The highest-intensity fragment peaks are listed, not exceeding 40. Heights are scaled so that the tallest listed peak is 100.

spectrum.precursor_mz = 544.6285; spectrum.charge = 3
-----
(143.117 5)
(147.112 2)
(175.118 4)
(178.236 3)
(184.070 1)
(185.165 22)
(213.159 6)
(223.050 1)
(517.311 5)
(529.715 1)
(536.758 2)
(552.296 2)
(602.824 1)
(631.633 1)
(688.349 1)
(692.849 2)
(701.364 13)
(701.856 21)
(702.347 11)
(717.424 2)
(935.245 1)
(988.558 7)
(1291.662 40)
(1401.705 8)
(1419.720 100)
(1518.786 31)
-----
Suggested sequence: LVQSTDRDTVTQIR (almost certain)
PTMs: none
Bonds covered: 9 of 13
Protein match: Importin-11 isoform X1 (LOC113503327, A0A7E5WLI0)
Taxon: Trichoplusia ni
Precursor neutral mass: 1630.864 Da
Fragment assignments:
-----
(143.117 5) [unknown]
(147.112 2) [unknown]
(175.118 4) [y1]
(178.236 3) [unknown]
(184.070 1) [unknown]
(185.165 22) [a2]
(213.159 6) [b2]
(223.050 1) [unknown]
(517.311 5) [y4]
(529.715 1) [unknown]
(536.758 2) [unknown]
(552.296 2) [y9++]
(602.824 1) [y10++]
(631.633 1) [unknown]
(688.349 1) [unknown]
(692.849 2) [unknown]
(701.364 13) [y12-H2O++]
(701.856 21) [y12-NH3++]
(702.347 11) [unknown]
(717.424 2) [y6]
(935.245 1) [unknown]
(988.558 7) [y8]
(1291.662 40) [y11]
(1401.705 8) [y12-H2O]
(1419.720 100) [y12]
(1518.786 31) [y13]
-----

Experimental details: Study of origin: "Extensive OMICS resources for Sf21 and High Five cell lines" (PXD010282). Species in the dataset: Spodoptera frugiperda and Trichoplusia ni. Sample details: strain: High Five; material: cells; extract: tryptic peptides, high pH reversed-phase prefractionated; method: MaxQuant Andromeda peak list, HCD FTMS. enzyme=trypsin. Peaks come from MaxQuant's processed lists, in which most multiply charged fragments are given as 1+.